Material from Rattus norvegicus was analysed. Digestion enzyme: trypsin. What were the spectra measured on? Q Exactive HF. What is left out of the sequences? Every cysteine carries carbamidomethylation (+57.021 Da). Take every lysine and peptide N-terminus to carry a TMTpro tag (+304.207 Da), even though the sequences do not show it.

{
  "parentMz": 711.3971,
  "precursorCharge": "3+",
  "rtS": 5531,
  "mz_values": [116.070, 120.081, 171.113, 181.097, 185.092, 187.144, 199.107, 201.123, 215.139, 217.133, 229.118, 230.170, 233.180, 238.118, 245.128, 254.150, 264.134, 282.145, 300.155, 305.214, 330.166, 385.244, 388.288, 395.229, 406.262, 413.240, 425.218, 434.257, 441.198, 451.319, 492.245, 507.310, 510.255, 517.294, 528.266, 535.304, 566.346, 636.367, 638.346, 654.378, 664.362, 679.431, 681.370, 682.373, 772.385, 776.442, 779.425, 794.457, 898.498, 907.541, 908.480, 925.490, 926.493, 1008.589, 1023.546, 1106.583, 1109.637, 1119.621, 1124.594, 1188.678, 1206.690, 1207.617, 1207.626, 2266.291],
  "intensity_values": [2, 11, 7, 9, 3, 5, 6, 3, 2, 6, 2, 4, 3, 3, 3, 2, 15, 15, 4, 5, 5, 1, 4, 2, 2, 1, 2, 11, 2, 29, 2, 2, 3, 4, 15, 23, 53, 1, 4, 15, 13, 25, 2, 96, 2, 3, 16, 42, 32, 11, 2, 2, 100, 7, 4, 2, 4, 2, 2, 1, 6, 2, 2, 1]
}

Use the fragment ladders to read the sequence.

Precursor: m/z 711.3971; charge: 3+; neutral mass: 2131.169 Da.

Stepping through the y ions from the C-terminus, beginning from water plus a proton (19.018):
y1 451.319: +432.301 = K(+304.21)
y2 566.346: +115.027 = D
y3 679.431: +113.085 = L/I
y4 794.457: +115.026 = D
y5 907.541: +113.084 = L/I
y6 1008.589: +101.048 = T
y7 1109.637: +101.048 = T
y8 1206.690: +97.053 = P
Going from the last y ion to the whole peptide (MH+): 925.49 = a stretch that the mass alone does not identify

b series, N-terminal end first, starting from the mass of a proton (1.007):
b1 434.257: +433.250 = E with the terminal +304.21
b2 535.304: +101.047 = T
b3 682.373: +147.069 = F
b4 779.425: +97.052 = P
b5 926.493: +147.068 = F
b6 1023.546: +97.053 = P
b7 1124.594: +101.048 = T

ETFPFPTTLDIDK is the matched peptide, and its calculated mass is 2131.170 Da. Telling L from I takes more than these masses.

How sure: 99%
Ions assigned: 120.081 [imm(F)] | 171.113 [internal-PT-CO] | 181.097 [internal-PT-H2O] | 187.144 [internal-TL-CO] | 199.107 [internal-PT] | 201.123 [internal-LD-CO] | 215.139 [internal-TL] | 217.133 [internal-FP-CO] | 229.118 [internal-LD] | 245.128 [internal-FP] | 282.145 [internal-PTT-H2O] | 300.155 [internal-PTT] | 305.214 [whole tag] | 330.166 [internal-TLD] | 406.262 [a1+] | 413.240 [internal-PTTL] | 434.257 [b1+] | 451.319 [y1+] | 507.310 [a2+] | 517.294 [b2-H2O+] | 528.266 [internal-PTTLD] | 535.304 [b2+] | 566.346 [y2+] | 654.378 [a3+] | 664.362 [b3-H2O+] | 679.431 [y3+] | 682.373 [b3+] | 776.442 [y4-H2O+] | 779.425 [b4+] | 794.457 [y4+] | 898.498 [a5+] | 907.541 [y5+] | 908.480 [b5-H2O+] | 926.493 [b5+] | 1008.589 [y6+] | 1023.546 [b6+] | 1106.583 [b7-H2O+] | 1109.637 [y7+] | 1124.594 [b7+] | 1188.678 [y8-H2O+] | 1206.690 [y8+] | 1207.626 [b8-H2O+]